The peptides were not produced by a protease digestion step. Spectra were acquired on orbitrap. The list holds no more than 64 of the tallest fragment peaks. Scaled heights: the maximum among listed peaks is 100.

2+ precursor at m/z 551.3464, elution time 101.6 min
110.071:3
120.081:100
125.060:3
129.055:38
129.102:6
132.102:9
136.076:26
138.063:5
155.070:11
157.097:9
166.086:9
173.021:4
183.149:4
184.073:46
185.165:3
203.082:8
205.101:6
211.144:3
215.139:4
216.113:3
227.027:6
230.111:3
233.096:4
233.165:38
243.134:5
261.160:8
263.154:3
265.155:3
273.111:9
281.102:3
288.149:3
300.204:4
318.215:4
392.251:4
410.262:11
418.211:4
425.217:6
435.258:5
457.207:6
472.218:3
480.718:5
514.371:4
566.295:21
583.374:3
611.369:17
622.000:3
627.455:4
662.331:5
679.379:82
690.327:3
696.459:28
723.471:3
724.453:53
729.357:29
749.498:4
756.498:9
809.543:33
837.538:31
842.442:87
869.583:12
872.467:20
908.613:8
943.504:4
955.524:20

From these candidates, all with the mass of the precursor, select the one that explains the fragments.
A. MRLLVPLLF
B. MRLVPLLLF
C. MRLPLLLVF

It is C, MRLPLLLVF.

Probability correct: 98%
Assignments: [(120.081, "immonium F"), (166.086, "y1"), (265.155, "y2"), (288.149, "b2"), (583.374, "a5"), (611.369, "b5"), (696.459, "a6"), (724.453, "b6"), (809.543, "a7"), (837.538, "b7")]